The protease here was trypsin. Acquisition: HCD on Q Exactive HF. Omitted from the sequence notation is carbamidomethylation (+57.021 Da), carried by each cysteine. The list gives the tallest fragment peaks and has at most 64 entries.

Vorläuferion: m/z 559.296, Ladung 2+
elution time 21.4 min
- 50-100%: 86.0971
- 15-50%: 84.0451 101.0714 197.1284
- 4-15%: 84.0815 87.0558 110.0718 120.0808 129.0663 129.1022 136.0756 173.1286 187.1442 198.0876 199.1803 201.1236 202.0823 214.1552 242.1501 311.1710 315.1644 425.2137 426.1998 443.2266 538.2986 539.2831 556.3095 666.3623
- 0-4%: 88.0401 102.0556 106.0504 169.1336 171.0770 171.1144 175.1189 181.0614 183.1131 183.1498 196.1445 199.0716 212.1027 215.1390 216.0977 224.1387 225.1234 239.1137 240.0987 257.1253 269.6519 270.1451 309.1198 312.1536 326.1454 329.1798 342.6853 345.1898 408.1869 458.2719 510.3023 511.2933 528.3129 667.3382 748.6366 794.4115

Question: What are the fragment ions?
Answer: 86.0971 imm L/I; 101.0714 a1; 84.0451 imm Q-NH3; 198.0876 int QS-H2O; 539.2831 b5-NH3; 214.1552 a2; 443.2266 b4; 202.0823 int SN; 425.2137 b4-H2O; 242.1501 b2; 556.3095 b5; 426.1998 b4-NH3; 201.1236 y2-H2O; 315.1644 int ISN; 538.2986 b5-H2O; 87.0558 imm N; 666.3623 b6-H2O; 311.1710 b3-H2O; 88.0401 y1-H2O; 257.1253 int QQ; 312.1536 b3-NH3; 667.3382 b6-NH3; 106.0504 y1; 216.0977 int QS; 225.1234 b2-NH3; 224.1387 b2-H2O; 329.1798 b3; 794.4115 b7-H2O; 528.3129 a5

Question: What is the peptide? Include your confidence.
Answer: QISNLQQSIS - confident, 99%

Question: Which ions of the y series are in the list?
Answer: y1.

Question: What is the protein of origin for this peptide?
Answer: Keratin, type II cytoskeletal 1 (KRT1, P04264, Homo sapiens), residues 418 to 427.

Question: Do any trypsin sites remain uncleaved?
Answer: No.